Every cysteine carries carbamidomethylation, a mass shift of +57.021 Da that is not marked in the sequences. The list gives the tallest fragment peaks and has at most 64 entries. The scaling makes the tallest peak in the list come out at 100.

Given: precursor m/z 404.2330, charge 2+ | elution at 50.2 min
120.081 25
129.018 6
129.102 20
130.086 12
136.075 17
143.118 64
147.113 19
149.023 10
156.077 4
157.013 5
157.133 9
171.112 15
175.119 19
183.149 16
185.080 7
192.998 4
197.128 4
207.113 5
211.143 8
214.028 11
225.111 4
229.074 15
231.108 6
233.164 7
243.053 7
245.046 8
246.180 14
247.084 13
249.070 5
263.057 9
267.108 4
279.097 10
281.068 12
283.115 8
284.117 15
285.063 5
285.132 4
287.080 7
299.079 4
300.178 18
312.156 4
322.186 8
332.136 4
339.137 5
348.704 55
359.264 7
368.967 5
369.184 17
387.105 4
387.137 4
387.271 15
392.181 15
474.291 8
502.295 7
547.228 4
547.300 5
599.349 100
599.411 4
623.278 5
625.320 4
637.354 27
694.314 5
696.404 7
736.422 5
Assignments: 147.113 (y1 +K), 246.180 (y2 +V), 359.264 (y3 +I), 474.291 (y4 +D), 637.354 (y5 +Y), 736.422 (y6 +V), 171.112 (b2 +AV), 129.102 (y1-H2O), 130.086 (y1-NH3), 143.118 (a2), 392.181 (internal-YDI), 136.075 (imm. Y)
Peptide: AVYDIVK, 99%
Mass error: -2.9 ppm
Matched intensity: 29%
Protein's organism: Homo sapiens
Termini: one end was not made by the enzyme
Order taken from the database: none

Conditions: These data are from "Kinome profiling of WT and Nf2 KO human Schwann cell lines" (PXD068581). The biological material was derived from Homo sapiens. Sample details: strain: hTERT ipn02.3 2lambda Schwann cell line; material: cultured Schwann cells; genotype: NF2 knockout; clone: NF2 knockout clone 3; medium: DMEM with 10% fetal bovine serum; extract: multiplexed kinase inhibitor bead (MIB) enrichment. Proteins were cut into peptides with trypsin. These are HCD spectra acquired on Q Exactive HF.